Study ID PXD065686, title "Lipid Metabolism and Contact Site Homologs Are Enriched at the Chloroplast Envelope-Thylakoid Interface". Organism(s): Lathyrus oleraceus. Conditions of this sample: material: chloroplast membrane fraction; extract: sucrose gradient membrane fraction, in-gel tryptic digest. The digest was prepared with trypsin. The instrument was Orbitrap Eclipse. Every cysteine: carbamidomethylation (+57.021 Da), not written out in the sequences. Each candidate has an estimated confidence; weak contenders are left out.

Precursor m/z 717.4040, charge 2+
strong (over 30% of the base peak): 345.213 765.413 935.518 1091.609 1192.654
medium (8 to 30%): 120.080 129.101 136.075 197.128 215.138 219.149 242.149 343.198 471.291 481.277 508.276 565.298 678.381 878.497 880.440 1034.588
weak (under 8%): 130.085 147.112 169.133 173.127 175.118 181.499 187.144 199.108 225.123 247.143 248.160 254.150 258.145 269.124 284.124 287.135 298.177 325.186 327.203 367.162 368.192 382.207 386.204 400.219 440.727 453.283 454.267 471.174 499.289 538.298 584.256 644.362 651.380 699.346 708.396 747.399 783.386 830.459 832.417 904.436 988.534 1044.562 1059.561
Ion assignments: 147.112 = y(1), 248.160 = y(2), 345.213 = y(3), 508.276 = y(4), 565.298 = y(5), 678.381 = y(6), 765.413 = y(7), 878.497 = y(8), 935.518 = y(9), 1034.588 = y(10), 1091.609 = y(11), 1192.654 = y(12), 242.149 = b(3), 343.198 = b(4), 400.219 = b(5), 499.289 = b(6), 129.101 = y(1)-H2O, 130.085 = y(1)-NH3, 327.203 = y(3)-H2O, 747.399 = y(7)-H2O, 644.362 = y(13)-H2O 2+, 325.186 = b(4)-H2O, 382.207 = b(5)-H2O, 481.277 = b(6)-H2O, 538.298 = b(7)-H2O, 651.380 = b(8)-H2O, 471.291 = a(6), 708.396 = precursor-H2O 2+, 187.144 = LT-CO internal, 197.128 = LT-H2O internal, 199.108 = PT internal, 215.138 = LT internal, 258.145 = TGV internal, 136.075 = Imm-Y
Best candidate: GALTGVGISIGYPTK (very strong, 99%)
PTMs: none
Mass error: +0.6 ppm
Cleavages seen: 12 of 14
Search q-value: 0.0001
Protein: C-terminal processing peptidase (KIW84_063777, A0A9D4WAS5)
Protein positions: 192-206
Organism: Pisum sativum
Measured neutral mass: 1432.793 Da